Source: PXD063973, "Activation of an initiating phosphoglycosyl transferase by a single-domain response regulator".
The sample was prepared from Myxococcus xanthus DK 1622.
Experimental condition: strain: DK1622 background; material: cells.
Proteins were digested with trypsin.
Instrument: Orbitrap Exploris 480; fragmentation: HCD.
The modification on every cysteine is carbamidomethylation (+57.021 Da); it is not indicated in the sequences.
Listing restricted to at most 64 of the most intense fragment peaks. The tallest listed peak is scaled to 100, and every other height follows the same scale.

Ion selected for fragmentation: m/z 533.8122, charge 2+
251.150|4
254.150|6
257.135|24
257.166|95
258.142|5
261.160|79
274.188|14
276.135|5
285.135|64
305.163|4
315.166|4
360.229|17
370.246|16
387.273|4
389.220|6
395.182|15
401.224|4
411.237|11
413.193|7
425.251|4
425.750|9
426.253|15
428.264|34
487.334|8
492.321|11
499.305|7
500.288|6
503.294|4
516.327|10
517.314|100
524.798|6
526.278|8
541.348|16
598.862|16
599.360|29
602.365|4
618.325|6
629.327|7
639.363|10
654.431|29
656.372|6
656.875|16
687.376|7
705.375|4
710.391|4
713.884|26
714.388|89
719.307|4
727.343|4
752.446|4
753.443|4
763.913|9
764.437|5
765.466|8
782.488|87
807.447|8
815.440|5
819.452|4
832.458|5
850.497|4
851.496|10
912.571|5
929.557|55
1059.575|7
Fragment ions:
ion	m/z
y2	274.188
y4	428.264
y5	541.348
y6	654.431
y7	782.488
y8	929.557
b2	285.135
b3	413.193
b4	526.278
b5	639.363
y4-17	411.237
y7-17	765.466
b3-18	395.182
int(PGV)	254.150
int(FQ)	276.135
int(FQL)	389.220
Interpretation: HFQLIPGVR (99%)
Share of listed intensity explained: 34%
Bond coverage: 6 of 8
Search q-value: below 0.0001
Species: Myxococcus xanthus
Measured neutral mass: 1065.610 Da
Order taken from the database: P6-G7, V8-R9